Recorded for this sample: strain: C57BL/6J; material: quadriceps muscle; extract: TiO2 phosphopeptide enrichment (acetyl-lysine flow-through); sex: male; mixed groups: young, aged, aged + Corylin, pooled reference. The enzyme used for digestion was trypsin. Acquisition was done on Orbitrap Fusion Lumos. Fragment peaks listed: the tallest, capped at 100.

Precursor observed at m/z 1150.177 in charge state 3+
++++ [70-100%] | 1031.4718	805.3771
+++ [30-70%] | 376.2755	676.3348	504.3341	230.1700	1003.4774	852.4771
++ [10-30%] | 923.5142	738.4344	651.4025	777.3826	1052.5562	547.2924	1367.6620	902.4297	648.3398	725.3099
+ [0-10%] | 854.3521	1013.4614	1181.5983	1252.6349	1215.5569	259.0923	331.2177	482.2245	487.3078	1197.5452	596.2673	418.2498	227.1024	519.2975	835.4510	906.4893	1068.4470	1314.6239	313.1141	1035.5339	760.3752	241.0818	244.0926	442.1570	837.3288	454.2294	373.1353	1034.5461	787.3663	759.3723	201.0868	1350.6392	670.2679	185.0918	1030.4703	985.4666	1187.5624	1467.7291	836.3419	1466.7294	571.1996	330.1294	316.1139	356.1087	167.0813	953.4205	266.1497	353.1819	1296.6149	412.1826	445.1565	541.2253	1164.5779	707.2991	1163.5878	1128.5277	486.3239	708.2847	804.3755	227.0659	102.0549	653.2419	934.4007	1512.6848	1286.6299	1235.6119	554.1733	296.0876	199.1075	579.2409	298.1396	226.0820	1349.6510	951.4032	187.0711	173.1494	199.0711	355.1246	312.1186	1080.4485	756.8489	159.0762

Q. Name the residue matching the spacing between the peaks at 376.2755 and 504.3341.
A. The gap is 128.0586, which matches glutamine (Q), residue mass 128.0586.

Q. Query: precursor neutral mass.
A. In daltons, 3447.509, from (m/z − 1.00728) × 3.

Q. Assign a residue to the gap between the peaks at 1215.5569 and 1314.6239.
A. For a gap of 99.0670, the match is valine (V), with residue mass 99.0684.

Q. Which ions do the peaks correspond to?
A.
ion	m/z
imm. E	102.0549
DA-CO internal	159.0762
PS-H2O internal	167.0813
PS internal	185.0918
DA internal	187.0711
EP-CO internal	199.1075
AE internal	201.0868
EN-H2O internal	226.0820
EP internal	227.1024
whole tag	230.1700
EE-H2O internal	241.0818
EN internal	244.0926
EE internal	259.0923
AEE-H2O internal	312.1186
DAE internal	316.1139
AEE internal	330.1294
b(1)	331.2177
ENE-H2O internal	355.1246
ENE internal	373.1353
y(1)	376.2755
b(2)	418.2498
DAEE internal	445.1565
y(2)-H2O	486.3239
y(2)-NH3	487.3078
y(2)	504.3341
a(3)	519.2975
b(3)	547.2924
a(4)	648.3398
y(3)	651.4025
b(4)	676.3348
y(4)	738.4344
a(5)	777.3826
b(5)-H2O	787.3663
b(5)	805.3771
y(5)-NH3	835.4510
y(5)	852.4771
b(6)	902.4297
y(6)-NH3	906.4893
y(6)	923.5142
a(7)	1003.4774
b(7)-H2O	1013.4614
b(7)	1031.4718
y(7)-H2O	1034.5461
y(7)-NH3	1035.5339
y(7)	1052.5562
b(8)	1128.5277
y(8)-H2O	1163.5878
y(8)-NH3	1164.5779
y(8)	1181.5983
a(9)	1187.5624
b(9)-H2O	1197.5452
b(9)	1215.5569
y(9)-NH3	1235.6119
y(9)	1252.6349
a(10)	1286.6299
b(10)-H2O	1296.6149
b(10)	1314.6239
y(10)-H2O	1349.6510
y(10)-NH3	1350.6392
y(10)	1367.6620
y(11)	1466.7294
y(11) 13C	1467.7291
b(12)-H3PO4	1512.6848

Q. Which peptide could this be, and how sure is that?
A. [TMT6plex]-TSEEEPEPSVS[Phospho]ENEEVDAEEANSFQK[TMT6plex], high